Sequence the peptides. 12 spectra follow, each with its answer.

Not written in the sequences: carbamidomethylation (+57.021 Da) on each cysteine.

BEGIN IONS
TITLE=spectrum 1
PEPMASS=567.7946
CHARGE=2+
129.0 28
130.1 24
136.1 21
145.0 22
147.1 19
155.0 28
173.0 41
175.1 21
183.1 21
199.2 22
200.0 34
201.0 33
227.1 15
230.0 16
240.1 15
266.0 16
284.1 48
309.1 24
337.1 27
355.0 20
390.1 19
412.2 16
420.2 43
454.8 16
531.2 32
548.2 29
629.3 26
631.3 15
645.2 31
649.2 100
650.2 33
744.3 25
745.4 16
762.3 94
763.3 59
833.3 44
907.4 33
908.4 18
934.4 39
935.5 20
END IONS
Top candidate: EATALTQCLK
How sure: 99%
Close rivals: none close
Bond coverage: 7 of 9; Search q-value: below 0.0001
Ions assigned: 129.0 -> y1-H2O+, 147.1 -> y1+, 173.0 -> a2+, 183.1 -> b2-H2O+, 284.1 -> b3-H2O+, 420.2 -> y3+, 531.2 -> y4-NH3+, 548.2 -> y4+, 631.3 -> y5-H2O+, 649.2 -> y5+, 650.2 -> y5+ isotope, 744.3 -> y6-H2O+, 762.3 -> y6+, 763.3 -> y6+ isotope, 833.3 -> y7+, 934.4 -> y8+, 935.5 -> y8+ isotope

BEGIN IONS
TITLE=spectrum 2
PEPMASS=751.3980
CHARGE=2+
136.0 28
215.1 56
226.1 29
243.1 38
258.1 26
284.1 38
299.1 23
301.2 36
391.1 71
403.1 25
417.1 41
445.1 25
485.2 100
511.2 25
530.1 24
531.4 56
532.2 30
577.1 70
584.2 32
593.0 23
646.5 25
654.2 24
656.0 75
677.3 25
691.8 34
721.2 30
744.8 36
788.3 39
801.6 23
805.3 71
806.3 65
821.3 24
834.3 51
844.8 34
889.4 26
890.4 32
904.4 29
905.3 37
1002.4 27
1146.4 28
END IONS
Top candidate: ELEQIFAADPQLK
How sure: 90%
Close rivals: none close
Bond coverage: 4 of 12; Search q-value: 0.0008
Ions assigned: 215.1 -> a2+, 226.1 -> b2-NH3+, 243.1 -> b2+, 445.1 -> y8++, 485.2 -> y4+, 654.2 -> y6-NH3+, 889.4 -> y8+, 1002.4 -> y9+

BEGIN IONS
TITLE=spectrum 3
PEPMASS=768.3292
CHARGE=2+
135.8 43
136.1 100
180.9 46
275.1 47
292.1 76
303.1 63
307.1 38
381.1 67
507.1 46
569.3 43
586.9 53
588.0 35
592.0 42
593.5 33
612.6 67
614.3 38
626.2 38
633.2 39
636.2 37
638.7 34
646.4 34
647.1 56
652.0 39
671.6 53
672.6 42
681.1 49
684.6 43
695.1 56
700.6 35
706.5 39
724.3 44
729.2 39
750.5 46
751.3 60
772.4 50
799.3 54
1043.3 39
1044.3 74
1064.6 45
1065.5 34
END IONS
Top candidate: YQNSPFYEEACK
How sure: 99%
Close rivals: none close
Bond coverage: 6 of 11; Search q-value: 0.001
Ions assigned: 275.1 -> b2-NH3+, 292.1 -> b2+, 307.1 -> y2+, 507.1 -> y4+, 636.2 -> y5+, 799.3 -> y6+, 1043.3 -> y8+

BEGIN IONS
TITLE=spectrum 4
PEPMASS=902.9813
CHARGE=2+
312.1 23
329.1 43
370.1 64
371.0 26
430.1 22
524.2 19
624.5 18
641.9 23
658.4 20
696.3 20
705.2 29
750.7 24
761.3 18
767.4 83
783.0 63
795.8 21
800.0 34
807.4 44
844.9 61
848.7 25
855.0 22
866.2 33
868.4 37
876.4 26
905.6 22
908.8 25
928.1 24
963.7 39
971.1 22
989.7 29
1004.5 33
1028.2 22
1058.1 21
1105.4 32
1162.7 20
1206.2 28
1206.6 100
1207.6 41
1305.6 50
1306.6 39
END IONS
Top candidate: QSNGLVTTQFVVTTPGR
How sure: 99%
Close rivals: none close
Bond coverage: 8 of 16; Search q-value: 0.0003
Ions assigned: 312.1 -> b3-H2O+ or y3-NH3+, 329.1 -> y3+, 370.1 -> b4-NH3+, 430.1 -> y4+, 795.8 -> y15++, 876.4 -> y8+, 1004.5 -> y9+, 1105.4 -> y10+, 1206.6 -> y11+, 1207.6 -> y11+ isotope, 1305.6 -> y12+, 1306.6 -> y12+ isotope

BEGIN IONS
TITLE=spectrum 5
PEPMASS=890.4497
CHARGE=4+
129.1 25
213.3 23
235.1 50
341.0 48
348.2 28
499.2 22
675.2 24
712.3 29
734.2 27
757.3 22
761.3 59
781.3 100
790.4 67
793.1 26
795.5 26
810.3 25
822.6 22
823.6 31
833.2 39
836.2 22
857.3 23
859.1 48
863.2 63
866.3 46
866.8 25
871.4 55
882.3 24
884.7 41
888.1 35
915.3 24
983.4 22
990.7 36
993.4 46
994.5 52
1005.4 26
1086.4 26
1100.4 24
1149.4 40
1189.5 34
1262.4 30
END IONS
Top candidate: IGGDEIEHQGIIKPGADPHIYEPVPTDSVAFEK
How sure: 90%
Close rivals: none close
Bond coverage: 6 of 32; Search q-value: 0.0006
Ions assigned: 129.1 -> y1-H2O+, 795.5 -> y7+, 833.2 -> b8-H2O+, 866.8 -> y15++, 915.3 -> y16++, 983.4 -> b19++, 993.4 -> y9+, 1189.5 -> y11+, 1262.4 -> b12+ or y23++

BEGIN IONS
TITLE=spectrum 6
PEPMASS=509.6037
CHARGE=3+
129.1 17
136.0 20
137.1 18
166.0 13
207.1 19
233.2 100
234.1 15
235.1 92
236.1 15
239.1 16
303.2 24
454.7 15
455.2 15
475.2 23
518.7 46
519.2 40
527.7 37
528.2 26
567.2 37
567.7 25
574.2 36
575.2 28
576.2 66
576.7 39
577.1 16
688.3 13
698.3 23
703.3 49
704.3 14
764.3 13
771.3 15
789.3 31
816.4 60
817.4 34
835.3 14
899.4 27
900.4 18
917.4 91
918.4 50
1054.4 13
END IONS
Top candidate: FIDPHTIEVGDRK
How sure: 99%
Close rivals: none close
Bond coverage: 8 of 12; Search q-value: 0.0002
Ions assigned: 129.1 -> y1-H2O+, 233.2 -> a2+, 235.1 -> y6+++, 303.2 -> y2+, 475.2 -> y4+, 527.7 -> y9++, 567.7 -> y10-NH3++ or y10-H2O++, 574.2 -> y5+, 576.2 -> y10++, 703.3 -> y6+, 704.3 -> y6+ isotope, 816.4 -> y7+, 817.4 -> y7+ isotope, 899.4 -> y8-H2O+, 900.4 -> y8-H2O+ isotope, 917.4 -> y8+, 918.4 -> y8+ isotope, 1054.4 -> y9+

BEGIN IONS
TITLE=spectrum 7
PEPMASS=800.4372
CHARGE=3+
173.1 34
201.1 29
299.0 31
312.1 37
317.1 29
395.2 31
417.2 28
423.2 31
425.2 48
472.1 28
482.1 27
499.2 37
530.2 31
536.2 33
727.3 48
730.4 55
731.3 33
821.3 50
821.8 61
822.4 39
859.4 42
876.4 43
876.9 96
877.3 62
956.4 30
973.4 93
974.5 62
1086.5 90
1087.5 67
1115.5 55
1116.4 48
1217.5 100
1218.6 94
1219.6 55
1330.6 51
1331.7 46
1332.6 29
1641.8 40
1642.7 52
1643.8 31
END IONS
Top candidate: LSDNSIQPTLLMLNESIINKR
How sure: 99%
Close rivals: none close
Bond coverage: 11 of 20; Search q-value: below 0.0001
Ions assigned: 173.1 -> a2+, 201.1 -> b2+, 417.2 -> y3+, 482.1 -> y12+++, 530.2 -> y4+, 730.4 -> y6+, 731.3 -> y6+ isotope, 821.8 -> y14++, 859.4 -> y7+, 956.4 -> b9+, 973.4 -> y8+, 974.5 -> y8+ isotope, 1086.5 -> y9+, 1087.5 -> y9+ isotope, 1217.5 -> y10+, 1218.6 -> y10+ isotope, 1330.6 -> y11+, 1331.7 -> y11+ isotope, 1641.8 -> y14+

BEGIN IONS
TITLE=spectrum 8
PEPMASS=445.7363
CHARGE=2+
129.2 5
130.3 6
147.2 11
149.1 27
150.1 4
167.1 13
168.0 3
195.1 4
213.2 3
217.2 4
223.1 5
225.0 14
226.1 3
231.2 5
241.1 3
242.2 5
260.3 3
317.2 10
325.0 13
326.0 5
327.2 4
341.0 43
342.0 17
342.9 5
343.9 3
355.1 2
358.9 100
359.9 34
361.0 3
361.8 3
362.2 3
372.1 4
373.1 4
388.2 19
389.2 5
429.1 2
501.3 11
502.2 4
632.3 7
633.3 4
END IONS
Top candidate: EEMLAGIK
How sure: 99%
Close rivals: none close
Bond coverage: 6 of 7; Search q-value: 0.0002
Ions assigned: 147.2 -> y1+, 241.1 -> b2-H2O+, 242.2 -> y2-H2O+, 260.3 -> y2+, 317.2 -> y3+, 372.1 -> b3-H2O+, 388.2 -> y4+, 389.2 -> y4+ isotope, 501.3 -> y5+, 502.2 -> y5+ isotope, 632.3 -> y6+

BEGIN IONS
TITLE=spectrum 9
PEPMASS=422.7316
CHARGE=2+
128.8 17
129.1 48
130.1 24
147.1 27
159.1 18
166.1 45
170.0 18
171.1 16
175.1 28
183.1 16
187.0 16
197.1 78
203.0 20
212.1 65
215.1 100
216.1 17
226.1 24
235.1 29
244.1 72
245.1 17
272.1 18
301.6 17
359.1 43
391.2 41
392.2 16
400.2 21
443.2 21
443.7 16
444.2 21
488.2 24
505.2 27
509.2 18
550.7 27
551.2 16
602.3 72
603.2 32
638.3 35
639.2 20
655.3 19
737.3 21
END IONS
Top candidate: EIPNFPK
How sure: 98%
Close rivals: none close
Bond coverage: 5 of 6; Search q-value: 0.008
Ions assigned: 129.1 -> y1-H2O+, 147.1 -> y1+, 215.1 -> a2+, 226.1 -> y2-H2O+ or b2-NH3+, 244.1 -> y2+, 301.6 -> y5++, 391.2 -> y3+, 488.2 -> y4-NH3+, 505.2 -> y4+, 602.3 -> y5+, 603.2 -> y5+ isotope

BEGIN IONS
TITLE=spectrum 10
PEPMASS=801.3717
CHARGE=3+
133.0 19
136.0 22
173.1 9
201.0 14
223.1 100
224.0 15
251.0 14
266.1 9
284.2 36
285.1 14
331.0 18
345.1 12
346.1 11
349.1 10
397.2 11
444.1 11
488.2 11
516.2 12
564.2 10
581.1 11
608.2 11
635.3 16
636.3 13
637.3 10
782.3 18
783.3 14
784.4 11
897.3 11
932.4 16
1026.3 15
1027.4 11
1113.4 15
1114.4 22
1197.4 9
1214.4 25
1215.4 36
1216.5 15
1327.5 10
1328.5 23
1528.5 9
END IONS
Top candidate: SYCTSIYSLLTSEDFFGFHK
How sure: 99%
Close rivals: none close
Bond coverage: 11 of 19; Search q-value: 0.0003
Ions assigned: 136.0 -> Y immonium, 223.1 -> a2+, 251.0 -> b2+, 266.1 -> y2-H2O+, 284.2 -> y2+, 488.2 -> y4+, 564.2 -> y14+++, 581.1 -> b5-H2O+, 608.2 -> y10++, 635.3 -> y5+, 782.3 -> y6+, 897.3 -> y7+, 1026.3 -> y8+, 1027.4 -> y8+ isotope, 1113.4 -> y9+, 1197.4 -> y10-NH3+, 1214.4 -> y10+, 1327.5 -> y11+

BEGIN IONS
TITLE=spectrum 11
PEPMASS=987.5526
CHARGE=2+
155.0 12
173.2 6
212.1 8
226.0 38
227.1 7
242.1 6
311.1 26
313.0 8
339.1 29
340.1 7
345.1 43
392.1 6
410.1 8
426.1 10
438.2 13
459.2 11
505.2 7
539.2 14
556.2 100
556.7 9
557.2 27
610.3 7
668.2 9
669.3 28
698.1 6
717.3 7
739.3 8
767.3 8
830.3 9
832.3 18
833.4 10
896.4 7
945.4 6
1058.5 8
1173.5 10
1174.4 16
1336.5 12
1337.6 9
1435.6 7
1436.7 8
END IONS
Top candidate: LSPGAIVYDLIYIPNPTK
How sure: 99%
Close rivals: none close
Bond coverage: 11 of 17; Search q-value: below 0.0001
Ions assigned: 173.2 -> a2+, 345.1 -> y3+, 426.1 -> b5+, 459.2 -> y4+, 539.2 -> b6+, 556.2 -> y5+, 610.3 -> a7+, 669.3 -> y6+, 832.3 -> y7+, 833.4 -> y7+ isotope, 945.4 -> y8+, 1058.5 -> y9+, 1173.5 -> y10+, 1336.5 -> y11+, 1337.6 -> y11+ isotope, 1435.6 -> y12+

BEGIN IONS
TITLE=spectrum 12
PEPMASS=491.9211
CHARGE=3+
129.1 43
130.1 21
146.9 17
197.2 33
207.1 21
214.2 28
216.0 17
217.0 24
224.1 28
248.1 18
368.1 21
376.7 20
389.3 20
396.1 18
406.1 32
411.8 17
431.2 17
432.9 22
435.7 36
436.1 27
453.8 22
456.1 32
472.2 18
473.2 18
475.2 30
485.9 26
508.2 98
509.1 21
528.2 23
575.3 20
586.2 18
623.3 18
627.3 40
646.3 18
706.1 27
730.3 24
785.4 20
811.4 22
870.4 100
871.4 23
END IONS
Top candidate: QIFSQPQHPYTK
How sure: 90%
Close rivals: none close
Bond coverage: 6 of 11; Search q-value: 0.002
Ions assigned: 129.1 -> y1-H2O+, 146.9 -> y1+, 214.2 -> a2+, 224.1 -> b2-H2O+, 248.1 -> y2+, 389.3 -> b3+, 411.8 -> y10+++, 435.7 -> y7++, 485.9 -> precursor-H2O+++, 508.2 -> y4+, 509.1 -> y4+ isotope, 586.2 -> b5-H2O+, 811.4 -> b7-H2O+, 870.4 -> y7+, 871.4 -> y7+ isotope

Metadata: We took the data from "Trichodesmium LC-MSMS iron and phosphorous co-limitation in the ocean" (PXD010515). Sample species: Trichodesmium erythraeum IMS101. The sample: strain: IMS101. Enzyme: trypsin. Recorded on Orbitrap Fusion. The fragment scans are low resolution (about ±0.5 m/z).